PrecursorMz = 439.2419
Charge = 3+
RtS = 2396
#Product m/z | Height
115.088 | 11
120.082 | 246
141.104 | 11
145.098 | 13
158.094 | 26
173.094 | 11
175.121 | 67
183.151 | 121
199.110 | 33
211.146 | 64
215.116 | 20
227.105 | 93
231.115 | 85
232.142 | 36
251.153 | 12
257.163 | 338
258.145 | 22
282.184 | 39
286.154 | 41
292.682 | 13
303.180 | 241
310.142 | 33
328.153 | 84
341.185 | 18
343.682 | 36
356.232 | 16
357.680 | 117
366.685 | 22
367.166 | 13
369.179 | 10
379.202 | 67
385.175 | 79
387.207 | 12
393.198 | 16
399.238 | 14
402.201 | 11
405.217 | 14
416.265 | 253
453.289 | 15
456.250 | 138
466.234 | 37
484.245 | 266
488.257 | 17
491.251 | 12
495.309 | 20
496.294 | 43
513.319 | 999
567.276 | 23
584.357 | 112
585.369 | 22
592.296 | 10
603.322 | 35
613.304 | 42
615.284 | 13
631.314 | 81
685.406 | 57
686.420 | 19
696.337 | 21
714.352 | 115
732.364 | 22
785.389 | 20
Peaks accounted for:
- 120.082: immonium F
- 145.098: internal TA-CO
- 158.094: y1-NH3
- 173.094: internal TA
- 175.121: y1
- 183.151: internal PL-CO
- 199.110: a2
- 211.146: internal PL
- 215.116: y2-NH3
- 227.105: b2
- 232.142: y2
- 257.163: y5²⁺
- 258.145: internal TGV
- 282.184: internal APL
- 286.154: y3-NH3
- 292.682: y6²⁺
- 303.180: y3
- 310.142: b3-H2O
- 328.153: b3
- 367.166: b4-H2O
- 385.175: b4
- 399.238: y4-NH3
- 405.217: internal TGVF
- 416.265: y4
- 456.250: a5
- 466.234: b5-H2O
- 484.245: b5
- 496.294: y5-NH3
- 513.319: y5
- 584.357: y6
- 603.322: a6
- 613.304: b6-H2O
- 631.314: b6
- 685.406: y7
- 714.352: b7-H2O
- 732.364: b7
- 785.389: b8-H2O
Best match: PETGVFTAPLAGR [almost certain, 99%]
PTMs: none
Monoisotopic mass: 1314.6932 Da
Intensity explained: 86%
Bond coverage: 11 of 12
Taxon: Homo sapiens
Order taken from the database: P1-E2

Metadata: The sample is from Homo sapiens. The data were collected using HCD fragmentation.